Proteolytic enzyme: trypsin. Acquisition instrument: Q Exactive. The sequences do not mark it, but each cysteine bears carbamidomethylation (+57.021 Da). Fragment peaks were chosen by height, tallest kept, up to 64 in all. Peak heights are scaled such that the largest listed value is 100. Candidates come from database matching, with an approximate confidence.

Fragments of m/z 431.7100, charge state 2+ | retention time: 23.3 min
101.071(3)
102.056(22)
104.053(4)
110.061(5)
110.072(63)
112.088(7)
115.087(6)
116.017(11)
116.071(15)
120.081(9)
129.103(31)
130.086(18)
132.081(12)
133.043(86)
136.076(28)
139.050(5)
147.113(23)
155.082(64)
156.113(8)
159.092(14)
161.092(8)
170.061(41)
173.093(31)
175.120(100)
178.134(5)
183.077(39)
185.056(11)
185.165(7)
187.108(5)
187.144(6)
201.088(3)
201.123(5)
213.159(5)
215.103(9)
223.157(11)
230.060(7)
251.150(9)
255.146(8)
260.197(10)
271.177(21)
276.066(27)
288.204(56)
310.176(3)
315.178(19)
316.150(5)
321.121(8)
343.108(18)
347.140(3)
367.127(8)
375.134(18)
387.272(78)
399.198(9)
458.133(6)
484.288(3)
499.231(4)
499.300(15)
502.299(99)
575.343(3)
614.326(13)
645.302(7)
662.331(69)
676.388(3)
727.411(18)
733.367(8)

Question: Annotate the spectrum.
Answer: 175.120 is y1, 288.204 is y2, 387.272 is y3, 502.299 is y4, 662.331 is y5, 733.367 is y6, 201.088 is b2, 271.177 is y2-NH3, 484.288 is y4-H2O, 645.302 is y5-NH3, 183.077 is b2-H2O, 343.108 is b3-H2O, 458.133 is b4-H2O, 102.056 is a1, 173.093 is a2, 185.165 is VI-CO internal, 187.108 is DV-CO internal, 213.159 is VI internal, 215.103 is DV internal, 276.066 is CD internal, 375.134 is CDV internal, 112.088 is immonium R-NH3, 133.043 is immonium C(cam)

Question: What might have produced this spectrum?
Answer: EACDVIR
How sure: secure

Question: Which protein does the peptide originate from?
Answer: Polyribonucleotide nucleotidyltransferase (pnp, A0AA87NT67, Treponema medium), residues 266 to 272.

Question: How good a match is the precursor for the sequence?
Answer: Calc. m/z 431.7080, error +4.6 ppm.

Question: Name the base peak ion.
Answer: The peak at m/z 175.120 is assigned to y1, which represents the last residue (R), charge 1+.